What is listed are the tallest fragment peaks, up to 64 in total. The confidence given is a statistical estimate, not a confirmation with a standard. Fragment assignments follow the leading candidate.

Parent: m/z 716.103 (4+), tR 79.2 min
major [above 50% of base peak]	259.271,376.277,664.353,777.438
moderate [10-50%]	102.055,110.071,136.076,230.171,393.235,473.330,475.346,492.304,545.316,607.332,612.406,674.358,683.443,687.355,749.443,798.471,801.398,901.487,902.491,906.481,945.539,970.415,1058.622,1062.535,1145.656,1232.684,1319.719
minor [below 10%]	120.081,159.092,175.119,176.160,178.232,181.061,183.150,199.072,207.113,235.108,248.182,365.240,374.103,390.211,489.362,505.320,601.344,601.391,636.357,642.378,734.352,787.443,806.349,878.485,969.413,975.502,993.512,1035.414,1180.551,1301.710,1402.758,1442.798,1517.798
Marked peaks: y1 (376.277); y2 (475.346); y3 (612.406); y4 (683.443); y5 (798.471); y6 (945.539); y7 (1058.622); y8 (1145.656); y9 (1232.684); y10 (1319.719); b1 (393.235); b2 (492.304); b3 (607.332); b4 (664.353); b5 (777.438); b6 (906.481); b7 (993.512); y10-H2O (1301.710); y11-CH4SO (1402.758); b7-H2O (975.502); b8-H2O (1062.535); a1 (365.240); a4 (636.357); a5 (749.443); a6 (878.485); imm E (102.055); imm H (110.071); imm F (120.081); imm Y (136.076); cleaved tag (230.171)
Possible identities:
1. [+229.1629]-YVN[+0.9840]GLESSAEDM[+15.9949]SSSLFDAHVK[+229.1629]: 99%
From protein: Succinate dehydrogenase flavoprotein subunit (sdhA, P08065); Species: Bacillus subtilis; Measured neutral mass: 2860.383 Da; Residues whose order the peaks leave open: S8-M12

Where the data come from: In terms of species, the sample is from Bacillus subtilis PY79. Sample details: strain: PY79; material: mature spores; extract: high pH reversed-phase peptide fraction; fraction: 3. Protein cleavage by trypsin. Tandem mass spectra were obtained on Orbitrap Fusion.